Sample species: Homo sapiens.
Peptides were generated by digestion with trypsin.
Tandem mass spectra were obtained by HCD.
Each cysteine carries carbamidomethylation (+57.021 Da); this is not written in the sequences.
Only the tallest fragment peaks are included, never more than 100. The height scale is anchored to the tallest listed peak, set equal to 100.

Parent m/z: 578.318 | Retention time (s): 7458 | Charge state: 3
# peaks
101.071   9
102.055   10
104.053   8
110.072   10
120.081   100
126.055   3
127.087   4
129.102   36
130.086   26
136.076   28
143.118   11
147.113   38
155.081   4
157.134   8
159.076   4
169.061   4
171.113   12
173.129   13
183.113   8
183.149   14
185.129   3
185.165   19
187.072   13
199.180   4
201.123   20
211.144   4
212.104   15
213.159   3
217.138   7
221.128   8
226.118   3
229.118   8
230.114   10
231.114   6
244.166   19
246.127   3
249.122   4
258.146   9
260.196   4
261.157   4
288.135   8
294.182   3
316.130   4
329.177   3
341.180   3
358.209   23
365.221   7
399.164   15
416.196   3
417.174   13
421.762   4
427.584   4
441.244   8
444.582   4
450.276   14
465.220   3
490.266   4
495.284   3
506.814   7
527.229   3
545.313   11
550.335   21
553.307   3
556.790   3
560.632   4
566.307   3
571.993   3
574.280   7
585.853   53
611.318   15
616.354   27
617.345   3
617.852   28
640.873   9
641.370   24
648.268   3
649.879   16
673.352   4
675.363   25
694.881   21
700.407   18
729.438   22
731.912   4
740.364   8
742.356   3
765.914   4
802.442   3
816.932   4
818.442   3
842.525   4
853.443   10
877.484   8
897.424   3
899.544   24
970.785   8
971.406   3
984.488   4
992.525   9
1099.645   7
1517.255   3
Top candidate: EGFTQASLGLLANQRK
Estimated confidence: very high
Other candidates: -
Mods: none
Molecular formula: C75H125N23O24
Source protein: Syndetin (VPS50, Q96JG6)
Precursor neutral mass: 1731.932 Da
Order not shown by the fragments: N13-R15
Labelled peaks:
* 101.071 = Q immonium
* 102.055 = a1
* 120.081 = F immonium
* 129.102 = y1-H2O
* 130.086 = y1-NH3
* 143.118 = int LG-CO
* 147.113 = y1
* 157.134 = int LA-CO
* 159.076 = a2
* 169.061 = b2-H2O
* 171.113 = int LG
* 173.129 = int SL-CO
* 183.113 = int SL-H2O
* 185.129 = int LA
* 187.072 = b2
* 201.123 = int SL
* 212.104 = int TQ-H2O
* 221.128 = int FT-CO
* 230.114 = int TQ
* 231.114 = int FT-H2O
* 249.122 = int FT
* 258.146 = int SLG
* 316.130 = b3-H2O
* 365.221 = y6 2+
* 417.174 = b4-H2O
* 421.762 = y7 2+
* 450.276 = y8 2+
* 506.814 = y9 2+
* 545.313 = y4
* 550.335 = y10 2+
* 585.853 = y11 2+
* 616.354 = y5
* 640.873 = y12-H2O 2+
* 641.370 = y12-NH3 2+
* 649.879 = y12 2+
* 700.407 = y13 2+
* 729.438 = y6
* 802.442 = y15 2+
* 842.525 = y7
* 899.544 = y8
* 1099.645 = y10